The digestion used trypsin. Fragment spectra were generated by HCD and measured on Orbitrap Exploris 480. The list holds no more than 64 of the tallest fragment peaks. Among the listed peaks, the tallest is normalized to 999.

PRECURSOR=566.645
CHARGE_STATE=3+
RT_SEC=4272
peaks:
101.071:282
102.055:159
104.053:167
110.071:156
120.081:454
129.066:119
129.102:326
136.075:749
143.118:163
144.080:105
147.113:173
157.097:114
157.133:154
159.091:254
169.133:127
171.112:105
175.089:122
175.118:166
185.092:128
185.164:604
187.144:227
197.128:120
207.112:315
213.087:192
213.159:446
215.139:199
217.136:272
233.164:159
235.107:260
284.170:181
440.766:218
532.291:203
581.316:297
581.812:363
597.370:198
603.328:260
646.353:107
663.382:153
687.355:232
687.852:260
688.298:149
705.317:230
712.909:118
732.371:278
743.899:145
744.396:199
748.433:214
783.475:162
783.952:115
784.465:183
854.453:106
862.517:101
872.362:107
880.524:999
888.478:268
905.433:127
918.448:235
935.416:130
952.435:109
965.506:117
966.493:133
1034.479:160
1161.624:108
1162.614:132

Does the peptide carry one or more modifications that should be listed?
No modifications to list.

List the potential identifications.
YALENNLPSVTLVHK - 0.99

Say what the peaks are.
102.06: E immonium | 110.07: H immonium | 129.10: y1-H2O | 136.08: Y immonium | 147.11: y1 | 207.11: a2 | 235.11: b2 | 284.17: y2 | 440.77: y8^2 | 597.37: y5 | 688.30: b6-NH3 | 705.32: b6 | 783.48: y7 | 862.52: y8-H2O | 880.52: y8